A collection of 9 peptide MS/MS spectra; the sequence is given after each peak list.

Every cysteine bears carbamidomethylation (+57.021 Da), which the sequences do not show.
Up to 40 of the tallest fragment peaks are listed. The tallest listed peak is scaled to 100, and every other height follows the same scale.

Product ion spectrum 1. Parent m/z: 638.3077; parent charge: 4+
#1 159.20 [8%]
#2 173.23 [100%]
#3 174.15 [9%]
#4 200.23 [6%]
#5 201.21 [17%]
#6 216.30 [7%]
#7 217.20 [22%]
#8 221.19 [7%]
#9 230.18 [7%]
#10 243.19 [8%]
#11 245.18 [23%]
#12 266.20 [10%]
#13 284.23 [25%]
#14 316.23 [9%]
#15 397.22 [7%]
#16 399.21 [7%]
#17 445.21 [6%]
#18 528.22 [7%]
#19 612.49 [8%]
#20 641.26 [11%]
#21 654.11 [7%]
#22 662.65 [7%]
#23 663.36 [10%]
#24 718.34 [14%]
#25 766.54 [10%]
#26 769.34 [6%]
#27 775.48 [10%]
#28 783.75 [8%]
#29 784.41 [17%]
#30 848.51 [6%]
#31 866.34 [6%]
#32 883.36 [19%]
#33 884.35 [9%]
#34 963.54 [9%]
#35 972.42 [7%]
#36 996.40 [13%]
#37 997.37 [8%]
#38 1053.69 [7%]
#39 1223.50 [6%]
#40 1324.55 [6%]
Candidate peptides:
- SIDEYDNFNQTNLINKLEN(deam)HK (almost certain)
Monoisotopic mass: 2549.2034 Da
Backbone bonds with an ion: 14 of 20
Measured neutral mass: 2549.202 Da
Fragment ions: 173.23 a2; 200.23 y3++; 201.21 b2; 266.20 y2-H2O; 284.23 y2; 316.23 b3; 399.21 y3; 445.21 b4; 528.22 y4; 612.49 y10++; 641.26 y5; 663.36 y11++; 769.34 y6; 783.75 y13++; 848.51 y14-H2O++; 866.34 y7-NH3; 883.36 y7; 884.35 y7 isotope; 972.42 y16++; 996.40 y8; 997.37 y8 isotope; 1053.69 y17++; 1324.55 y11

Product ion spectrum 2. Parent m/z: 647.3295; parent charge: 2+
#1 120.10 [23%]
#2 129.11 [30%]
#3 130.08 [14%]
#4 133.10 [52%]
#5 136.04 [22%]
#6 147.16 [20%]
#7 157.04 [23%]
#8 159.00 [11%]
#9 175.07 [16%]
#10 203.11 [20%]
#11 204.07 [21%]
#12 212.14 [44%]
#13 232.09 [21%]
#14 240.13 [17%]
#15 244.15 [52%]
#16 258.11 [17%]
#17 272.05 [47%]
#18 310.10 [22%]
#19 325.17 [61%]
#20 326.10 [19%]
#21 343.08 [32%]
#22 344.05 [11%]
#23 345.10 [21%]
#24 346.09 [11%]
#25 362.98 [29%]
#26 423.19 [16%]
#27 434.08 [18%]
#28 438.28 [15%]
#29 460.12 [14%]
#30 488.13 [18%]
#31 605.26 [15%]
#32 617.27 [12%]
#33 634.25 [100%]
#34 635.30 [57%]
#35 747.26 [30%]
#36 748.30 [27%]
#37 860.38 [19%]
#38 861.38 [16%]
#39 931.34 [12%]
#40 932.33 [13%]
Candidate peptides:
- SDCAIIPNLYK (almost certain)
Monoisotopic mass: 1292.6435 Da
Backbone bonds with an ion: 8 of 10
Measured neutral mass: 1292.644 Da
Fragment ions: 129.11 y1-H2O; 136.04 immonium Y; 147.16 y1; 175.07 a2; 203.11 b2; 310.10 y2; 345.10 b3-H2O; 362.98 b3; 423.19 y3; 434.08 b4; 617.27 y5-NH3; 634.25 y5; 747.26 y6; 860.38 y7; 931.34 y8

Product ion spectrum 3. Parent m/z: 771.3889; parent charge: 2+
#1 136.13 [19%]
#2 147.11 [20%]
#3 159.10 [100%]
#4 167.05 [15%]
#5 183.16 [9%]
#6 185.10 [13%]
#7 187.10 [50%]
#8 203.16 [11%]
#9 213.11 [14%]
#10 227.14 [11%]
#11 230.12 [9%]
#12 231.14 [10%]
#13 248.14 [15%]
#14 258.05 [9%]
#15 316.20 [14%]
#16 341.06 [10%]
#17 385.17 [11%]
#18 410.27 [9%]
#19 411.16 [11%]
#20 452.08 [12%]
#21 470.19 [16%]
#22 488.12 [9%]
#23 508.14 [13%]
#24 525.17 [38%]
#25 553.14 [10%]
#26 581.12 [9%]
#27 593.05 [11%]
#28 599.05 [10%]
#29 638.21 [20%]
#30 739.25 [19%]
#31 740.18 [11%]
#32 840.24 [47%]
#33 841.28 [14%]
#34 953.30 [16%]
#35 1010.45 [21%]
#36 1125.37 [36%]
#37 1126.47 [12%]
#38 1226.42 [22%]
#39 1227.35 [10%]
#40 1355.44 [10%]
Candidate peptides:
- SVETN(deam)GITTINYTK (almost certain)
Monoisotopic mass: 1540.7621 Da
Backbone bonds with an ion: 12 of 13
Measured neutral mass: 1540.763 Da
Fragment ions: 136.13 immonium Y; 147.11 y1; 159.10 a2; 187.10 b2; 230.12 y2-H2O; 231.14 y2-NH3; 248.14 y2; 316.20 b3; 411.16 y3; 508.14 y4-NH3; 525.17 y4; 638.21 y5; 739.25 y6; 740.18 y6 isotope; 840.24 y7; 841.28 y7 isotope; 953.30 y8; 1010.45 y9; 1125.37 y10; 1126.47 y10 isotope; 1226.42 y11; 1227.35 y11 isotope; 1355.44 y12

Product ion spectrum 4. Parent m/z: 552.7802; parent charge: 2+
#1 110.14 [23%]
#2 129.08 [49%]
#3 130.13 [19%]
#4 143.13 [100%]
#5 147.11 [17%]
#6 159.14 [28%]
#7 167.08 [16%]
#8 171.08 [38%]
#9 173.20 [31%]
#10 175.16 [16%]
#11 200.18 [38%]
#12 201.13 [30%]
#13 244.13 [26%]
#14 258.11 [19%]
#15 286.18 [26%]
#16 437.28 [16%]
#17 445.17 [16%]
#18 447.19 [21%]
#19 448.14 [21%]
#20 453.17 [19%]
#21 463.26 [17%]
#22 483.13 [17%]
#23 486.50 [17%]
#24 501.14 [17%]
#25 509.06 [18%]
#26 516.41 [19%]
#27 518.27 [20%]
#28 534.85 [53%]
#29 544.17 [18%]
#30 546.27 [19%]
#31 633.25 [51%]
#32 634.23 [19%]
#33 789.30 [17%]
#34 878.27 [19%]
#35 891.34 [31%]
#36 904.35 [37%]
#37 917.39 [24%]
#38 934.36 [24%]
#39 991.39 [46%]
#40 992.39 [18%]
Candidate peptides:
- ISN(deam)GVSSTNPK (almost certain)
Monoisotopic mass: 1103.5459 Da
Backbone bonds with an ion: 7 of 10
Measured neutral mass: 1103.546 Da
Fragment ions: 129.08 y1-H2O; 147.11 y1; 173.20 a2; 201.13 b2; 244.13 y2; 453.17 y9++; 546.27 y5; 633.25 y6; 634.23 y6 isotope; 789.30 y8; 904.35 y9; 991.39 y10; 992.39 y10 isotope

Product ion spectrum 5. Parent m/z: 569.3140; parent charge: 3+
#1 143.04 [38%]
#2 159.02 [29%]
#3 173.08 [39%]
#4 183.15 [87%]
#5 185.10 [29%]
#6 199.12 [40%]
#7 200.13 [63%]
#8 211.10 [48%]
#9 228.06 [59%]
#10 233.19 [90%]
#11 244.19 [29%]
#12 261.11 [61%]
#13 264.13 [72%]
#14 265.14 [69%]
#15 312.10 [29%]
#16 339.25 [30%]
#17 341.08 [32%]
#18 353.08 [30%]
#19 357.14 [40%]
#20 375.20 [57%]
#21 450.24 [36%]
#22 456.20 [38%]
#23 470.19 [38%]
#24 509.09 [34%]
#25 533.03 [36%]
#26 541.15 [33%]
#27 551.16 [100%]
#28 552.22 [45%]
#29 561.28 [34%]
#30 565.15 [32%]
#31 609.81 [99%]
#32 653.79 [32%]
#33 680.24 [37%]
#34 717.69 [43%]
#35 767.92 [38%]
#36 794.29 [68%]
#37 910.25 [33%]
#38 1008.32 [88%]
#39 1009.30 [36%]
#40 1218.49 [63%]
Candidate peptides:
- FLNLPITLNN(deam)DKFR (highly likely)
Monoisotopic mass: 1704.9199 Da
Backbone bonds with an ion: 9 of 13
Measured neutral mass: 1704.920 Da
Fragment ions: 233.19 a2; 244.19 b2-NH3 or b4++; 261.11 b2; 357.14 b3-H2O; 375.20 b3; 450.24 y3; 561.28 y9++; 565.15 y4; 609.81 y10++; 680.24 y5; 794.29 y6; 1008.32 y8; 1009.30 y8 isotope; 1218.49 y10

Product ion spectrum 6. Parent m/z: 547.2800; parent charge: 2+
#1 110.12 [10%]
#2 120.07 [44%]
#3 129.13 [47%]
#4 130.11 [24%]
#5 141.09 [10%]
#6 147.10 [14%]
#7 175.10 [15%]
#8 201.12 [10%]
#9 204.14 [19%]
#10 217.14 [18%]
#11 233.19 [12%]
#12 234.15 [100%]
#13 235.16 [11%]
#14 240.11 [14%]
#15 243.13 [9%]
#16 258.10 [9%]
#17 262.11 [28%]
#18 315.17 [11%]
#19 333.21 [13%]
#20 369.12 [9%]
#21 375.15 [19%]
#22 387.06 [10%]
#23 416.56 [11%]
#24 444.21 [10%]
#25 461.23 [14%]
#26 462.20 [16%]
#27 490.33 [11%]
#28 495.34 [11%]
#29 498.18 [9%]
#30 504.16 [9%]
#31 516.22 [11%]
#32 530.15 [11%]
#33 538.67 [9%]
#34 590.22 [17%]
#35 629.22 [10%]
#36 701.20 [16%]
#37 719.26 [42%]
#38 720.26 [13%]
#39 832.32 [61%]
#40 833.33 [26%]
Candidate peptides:
- NFLEKQ(deam)AN(deam)K (almost certain)
Monoisotopic mass: 1092.5451 Da
Backbone bonds with an ion: 7 of 8
Measured neutral mass: 1092.545 Da
Fragment ions: 120.07 immonium F; 129.13 y1-H2O; 147.10 y1; 234.15 a2; 262.11 y2 or b2; 315.17 y3-H2O; 333.21 y3; 375.15 b3; 462.20 y4; 490.33 y8++; 504.16 b4; 590.22 y5; 719.26 y6; 720.26 y6 isotope; 832.32 y7; 833.33 y7 isotope

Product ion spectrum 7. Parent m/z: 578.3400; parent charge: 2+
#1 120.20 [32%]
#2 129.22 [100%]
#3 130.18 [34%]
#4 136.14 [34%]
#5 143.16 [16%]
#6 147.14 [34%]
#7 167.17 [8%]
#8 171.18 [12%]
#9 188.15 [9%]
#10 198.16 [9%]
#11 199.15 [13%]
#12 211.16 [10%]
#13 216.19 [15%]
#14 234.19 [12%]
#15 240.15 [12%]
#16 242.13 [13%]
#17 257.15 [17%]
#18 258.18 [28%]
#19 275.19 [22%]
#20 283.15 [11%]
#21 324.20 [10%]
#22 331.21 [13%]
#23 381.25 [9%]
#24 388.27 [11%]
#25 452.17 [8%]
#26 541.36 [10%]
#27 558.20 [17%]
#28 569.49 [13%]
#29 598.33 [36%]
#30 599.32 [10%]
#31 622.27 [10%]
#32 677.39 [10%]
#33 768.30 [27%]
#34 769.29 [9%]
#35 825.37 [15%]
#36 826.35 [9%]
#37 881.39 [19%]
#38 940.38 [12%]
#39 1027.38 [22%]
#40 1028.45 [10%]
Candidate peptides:
- KSN(deam)NLPLIQK (highly likely)
- KSNN(deam)LPLIQK (less likely)
Monoisotopic mass: 1154.6659 Da
Backbone bonds with an ion: 7 of 9
Measured neutral mass: 1154.665 Da
Fragment ions, assuming the first: 129.22 y1-H2O or y2-H2O++; 147.14 y1; 188.15 a2; 198.16 b2-H2O; 199.15 b2-NH3; 216.19 b2; 257.15 y2-H2O; 275.19 y2; 331.21 b3; 388.27 y3; 558.20 b5; 569.49 prec-H2O++; 598.33 y5; 599.32 y5 isotope; 768.30 b7; 769.29 b7 isotope; 825.37 y7; 826.35 y7 isotope; 881.39 b8; 940.38 y8; 1027.38 y9; 1028.45 y9 isotope

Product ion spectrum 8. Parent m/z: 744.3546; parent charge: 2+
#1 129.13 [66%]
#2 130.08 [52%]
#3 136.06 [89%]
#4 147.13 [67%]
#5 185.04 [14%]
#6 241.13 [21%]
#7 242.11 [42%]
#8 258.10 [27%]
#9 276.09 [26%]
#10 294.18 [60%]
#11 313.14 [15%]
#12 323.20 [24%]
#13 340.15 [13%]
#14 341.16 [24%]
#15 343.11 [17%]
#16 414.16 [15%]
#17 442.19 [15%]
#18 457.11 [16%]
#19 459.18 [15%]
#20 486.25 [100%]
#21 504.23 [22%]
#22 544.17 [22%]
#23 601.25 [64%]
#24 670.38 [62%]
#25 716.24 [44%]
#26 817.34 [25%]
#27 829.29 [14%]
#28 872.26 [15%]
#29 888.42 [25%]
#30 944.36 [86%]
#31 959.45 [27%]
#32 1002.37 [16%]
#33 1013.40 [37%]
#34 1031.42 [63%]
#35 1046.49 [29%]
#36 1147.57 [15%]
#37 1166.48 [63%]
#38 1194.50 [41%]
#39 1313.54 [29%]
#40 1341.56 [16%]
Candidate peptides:
- TRLDN(deam)DLDSYFK (almost certain)
Monoisotopic mass: 1486.6940 Da
Backbone bonds with an ion: 9 of 11
Measured neutral mass: 1486.695 Da
Fragment ions: 129.13 y1-H2O; 136.06 immonium Y; 147.13 y1; 241.13 b2-NH3; 258.10 b2; 276.09 y2-H2O; 294.18 y2; 343.11 a3; 457.11 y3; 486.25 b4; 544.17 y4; 601.25 b5; 716.24 b6; 829.29 b7; 944.36 b8; 1002.37 y8; 1013.40 b9-H2O; 1031.42 b9; 1194.50 b10; 1313.54 a11; 1341.56 b11

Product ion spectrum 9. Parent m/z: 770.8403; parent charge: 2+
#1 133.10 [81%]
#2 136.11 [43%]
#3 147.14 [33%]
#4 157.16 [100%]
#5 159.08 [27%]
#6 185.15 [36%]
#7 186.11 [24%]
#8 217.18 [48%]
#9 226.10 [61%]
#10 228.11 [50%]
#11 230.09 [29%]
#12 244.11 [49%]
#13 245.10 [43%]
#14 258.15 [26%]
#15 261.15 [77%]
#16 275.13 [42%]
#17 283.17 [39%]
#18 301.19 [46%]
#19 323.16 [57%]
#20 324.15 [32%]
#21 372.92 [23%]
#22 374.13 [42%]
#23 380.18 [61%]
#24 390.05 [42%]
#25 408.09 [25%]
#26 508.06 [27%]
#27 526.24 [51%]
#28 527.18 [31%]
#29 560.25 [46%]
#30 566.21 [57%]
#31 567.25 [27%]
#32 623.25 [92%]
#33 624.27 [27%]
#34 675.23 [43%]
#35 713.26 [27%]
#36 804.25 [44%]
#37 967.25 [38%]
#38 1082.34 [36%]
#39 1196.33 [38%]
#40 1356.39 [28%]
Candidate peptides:
- ALCNDYEDWLNK (almost certain)
Monoisotopic mass: 1539.6664 Da
Backbone bonds with an ion: 10 of 11
Measured neutral mass: 1539.666 Da
Fragment ions: 136.11 immonium Y; 147.14 y1; 157.16 a2; 159.08 immonium W; 185.15 b2; 261.15 y2; 374.13 y3; 560.25 y4; 675.23 y5; 804.25 y6; 967.25 y7; 1082.34 y8; 1196.33 y9; 1356.39 y10

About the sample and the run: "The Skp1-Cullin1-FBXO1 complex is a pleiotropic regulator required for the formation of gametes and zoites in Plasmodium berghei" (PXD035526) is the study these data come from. Sampled organism(s): Plasmodium berghei anka. Fragment tolerance: 0.5 m/z.